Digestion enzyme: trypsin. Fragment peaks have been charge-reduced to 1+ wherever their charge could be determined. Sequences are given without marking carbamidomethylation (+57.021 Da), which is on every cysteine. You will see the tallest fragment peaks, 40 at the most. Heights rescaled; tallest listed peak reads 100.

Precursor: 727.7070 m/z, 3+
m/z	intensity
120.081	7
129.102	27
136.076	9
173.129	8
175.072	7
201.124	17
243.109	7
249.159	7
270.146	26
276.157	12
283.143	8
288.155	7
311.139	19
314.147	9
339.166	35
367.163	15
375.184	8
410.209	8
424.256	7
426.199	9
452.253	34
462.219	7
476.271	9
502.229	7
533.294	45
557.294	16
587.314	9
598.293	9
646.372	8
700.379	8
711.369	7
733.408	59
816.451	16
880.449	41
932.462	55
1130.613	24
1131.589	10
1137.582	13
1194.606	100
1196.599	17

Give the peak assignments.
y1-H2O+ (129.102); internal SL-CO (173.129); b2+ (175.072); internal SL (201.124); internal QN (243.109); b3-H2O+ (270.146); y2+ (276.157); b3+ (288.155); internal AQN (314.147); b4+ (375.184); b5+ (462.219); y4+ (476.271); y5+ (533.294); b6-H2O+ (557.294); y6+ (646.372); y7+ (733.408); y8-CH4SO+ (816.451); y8+ (880.449); y12-CH4SO+ (1130.613); y11+ (1137.582); y12+ (1194.606)

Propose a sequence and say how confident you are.
1) SSLSSIAQNVGGSLM(+15.99)SIGSIEK (confident)